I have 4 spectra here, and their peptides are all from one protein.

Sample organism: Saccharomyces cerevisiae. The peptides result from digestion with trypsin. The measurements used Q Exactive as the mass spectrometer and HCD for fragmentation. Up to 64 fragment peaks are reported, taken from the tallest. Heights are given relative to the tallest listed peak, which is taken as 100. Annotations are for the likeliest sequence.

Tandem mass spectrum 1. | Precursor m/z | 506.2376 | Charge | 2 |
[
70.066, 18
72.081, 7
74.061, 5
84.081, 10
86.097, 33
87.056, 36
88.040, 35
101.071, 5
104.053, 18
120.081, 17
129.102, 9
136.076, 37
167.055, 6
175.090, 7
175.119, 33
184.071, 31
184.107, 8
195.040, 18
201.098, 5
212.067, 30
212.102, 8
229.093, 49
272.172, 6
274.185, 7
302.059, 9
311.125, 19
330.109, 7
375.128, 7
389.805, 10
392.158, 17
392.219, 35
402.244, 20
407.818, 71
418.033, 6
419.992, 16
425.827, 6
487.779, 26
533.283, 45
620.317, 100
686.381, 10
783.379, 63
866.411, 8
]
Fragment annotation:
175.12,y1
274.19,y2
402.24,y3
533.28,y4
620.32,y5
783.38,y6
229.09,b2
392.16,b3
212.07,b2-NH3
375.13,b3-NH3
87.06,a1
201.10,a2
72.08,imm V
101.07,imm Q
104.05,imm M
136.08,imm Y
Possible identities:
1) NNYSMQVR [99%]

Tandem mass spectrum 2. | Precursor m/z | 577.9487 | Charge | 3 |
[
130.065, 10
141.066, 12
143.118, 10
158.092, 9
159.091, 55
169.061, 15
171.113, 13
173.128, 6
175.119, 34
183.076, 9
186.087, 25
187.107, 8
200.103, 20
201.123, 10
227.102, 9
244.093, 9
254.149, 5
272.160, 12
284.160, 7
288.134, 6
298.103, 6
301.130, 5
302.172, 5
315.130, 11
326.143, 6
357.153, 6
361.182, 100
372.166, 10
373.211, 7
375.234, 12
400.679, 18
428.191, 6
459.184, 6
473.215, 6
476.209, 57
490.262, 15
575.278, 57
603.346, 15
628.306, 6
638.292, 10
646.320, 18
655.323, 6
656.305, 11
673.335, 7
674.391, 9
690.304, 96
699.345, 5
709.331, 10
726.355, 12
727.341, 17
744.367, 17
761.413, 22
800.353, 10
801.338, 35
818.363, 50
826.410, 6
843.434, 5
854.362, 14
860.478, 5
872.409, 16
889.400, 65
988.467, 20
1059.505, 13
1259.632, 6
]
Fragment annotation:
175.12,y1
361.18,y3
476.21,y4
575.28,y5
690.30,y6
818.36,y7
889.40,y8
988.47,y9
1059.51,y10
1259.63,y12
186.09,b2
372.17,b3
473.22,b4
673.34,b6
744.37,b7
843.43,b8
459.18,y4-NH3
800.35,y7-H2O
801.34,y7-NH3
400.68,y7-H2O^2
169.06,b2-NH3
655.32,b6-H2O
656.31,b6-NH3
726.36,b7-H2O
727.34,b7-NH3
826.41,b8-NH3
158.09,a2
143.12,AV-CO internal
171.11,AV internal
173.13,SL-CO internal
200.10,AQ internal
201.12,SL internal
244.09,QD internal
254.15,SLA-H2O internal
272.16,SLA internal
284.16,TSL-H2O internal
288.13,WT internal
301.13,NW internal
302.17,TSL internal
315.13,AQD internal
159.09,imm W
Possible identities:
1) ANWTSLAVAQDVN(+0.98)GER [99%]

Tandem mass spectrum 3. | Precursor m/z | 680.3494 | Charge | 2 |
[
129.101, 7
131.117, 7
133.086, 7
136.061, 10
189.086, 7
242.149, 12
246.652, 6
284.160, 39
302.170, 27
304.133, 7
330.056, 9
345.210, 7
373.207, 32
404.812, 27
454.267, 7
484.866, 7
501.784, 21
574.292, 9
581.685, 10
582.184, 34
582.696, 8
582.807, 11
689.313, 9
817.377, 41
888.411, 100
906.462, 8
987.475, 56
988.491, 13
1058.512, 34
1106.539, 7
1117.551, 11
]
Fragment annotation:
574.29,y5
689.31,y6
817.38,y7
888.41,y8
987.48,y9
1058.51,y10
189.09,b2
302.17,b3
373.21,b4
284.16,b3-H2O
454.27,b5-H2O
345.21,a4
242.15,AVA internal
Possible identities:
1) TSLAVAQDVNGER [99%]

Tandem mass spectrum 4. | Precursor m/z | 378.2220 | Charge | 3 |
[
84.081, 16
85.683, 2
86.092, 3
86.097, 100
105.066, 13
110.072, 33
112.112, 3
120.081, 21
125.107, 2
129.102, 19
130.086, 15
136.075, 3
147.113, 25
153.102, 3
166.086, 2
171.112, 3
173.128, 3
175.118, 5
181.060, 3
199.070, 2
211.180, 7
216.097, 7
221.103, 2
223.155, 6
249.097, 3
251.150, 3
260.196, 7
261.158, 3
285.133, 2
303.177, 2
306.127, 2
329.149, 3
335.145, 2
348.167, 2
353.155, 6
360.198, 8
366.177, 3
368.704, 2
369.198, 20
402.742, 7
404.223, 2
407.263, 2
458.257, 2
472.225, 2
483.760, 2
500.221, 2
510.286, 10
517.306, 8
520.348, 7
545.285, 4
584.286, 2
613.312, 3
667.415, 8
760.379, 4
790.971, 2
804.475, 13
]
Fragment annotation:
147.11,y1
260.20,y2
407.26,y3
520.35,y4
667.42,y5
804.48,y6
402.74,y6^2
510.29,y8^2
613.31,b5
129.10,y1-H2O
130.09,y1-NH3
458.26,y7-NH3^2
173.13,a2
216.10,SQ internal
261.16,FL internal
285.13,HF internal
335.15,SQH-H2O internal
353.16,SQH internal
500.22,SQHF internal
545.29,HFLF internal
84.08,imm K-NH3
86.10,imm L/I
110.07,imm H
120.08,imm F
Possible identities:
1) LSQHFLFLK [99%]

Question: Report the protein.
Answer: N-terminal acetyltransferase A complex subunit NAT1 (NAT1, P12945).

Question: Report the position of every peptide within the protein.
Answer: ANWTSLAVAQDVNGER (160-175), TSLAVAQDVNGER (163-175), LSQHFLFLK (390-398), NNYSMQVR (701-708).

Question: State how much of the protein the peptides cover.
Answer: 33 of the 854 residues, or 4%.